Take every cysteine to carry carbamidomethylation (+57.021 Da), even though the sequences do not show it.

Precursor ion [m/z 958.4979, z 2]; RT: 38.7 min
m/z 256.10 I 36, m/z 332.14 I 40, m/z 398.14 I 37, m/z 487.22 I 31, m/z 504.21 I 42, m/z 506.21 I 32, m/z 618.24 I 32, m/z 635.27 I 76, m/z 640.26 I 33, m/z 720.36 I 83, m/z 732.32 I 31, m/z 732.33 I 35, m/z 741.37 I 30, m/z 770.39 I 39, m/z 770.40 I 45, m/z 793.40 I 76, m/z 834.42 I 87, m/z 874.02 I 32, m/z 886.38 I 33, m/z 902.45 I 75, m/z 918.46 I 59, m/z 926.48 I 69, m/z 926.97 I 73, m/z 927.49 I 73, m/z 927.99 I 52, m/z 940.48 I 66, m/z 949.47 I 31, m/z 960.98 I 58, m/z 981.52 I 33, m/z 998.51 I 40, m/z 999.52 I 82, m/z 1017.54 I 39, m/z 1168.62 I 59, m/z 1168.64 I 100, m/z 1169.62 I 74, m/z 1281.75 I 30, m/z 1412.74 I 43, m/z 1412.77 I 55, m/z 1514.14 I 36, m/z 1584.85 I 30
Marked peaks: 770.40 -> y7, 998.51 -> y9, 1168.64 -> y11, 1281.75 -> y12, 1412.77 -> y13, 1584.85 -> y15, 793.40 -> y15^2, 902.45 -> y17^2, 332.14 -> b3, 504.21 -> b5, 635.27 -> b6, 918.46 -> b9, 720.36 -> a7, 949.47 -> p-H2O^2, 1169.62 -> y11 M+1
Best candidate: LAM(ox)TAMLGLEVQSHITGK (confidence 45%); alternatively LAM(ox)TAMLGLEVQSHLTGK (confidence 45%)
I/L variants: identical fragment masses.

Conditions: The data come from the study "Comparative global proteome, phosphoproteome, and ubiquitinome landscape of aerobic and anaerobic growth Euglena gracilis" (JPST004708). The sample was taken from Euglena gracilis. Recorded for this sample: strain: NIES-48; material: cells; treatment: aerobic; medium: nitrogen-free modified Cramer-Myers medium pH 3.5; extract: K-epsilon-GG ubiquitin remnant peptide enrichment; method: timsTOF HT, 60 min gradient, DDA. Digestion of the proteins employed trypsin. Fragment tolerance: 0.5 m/z.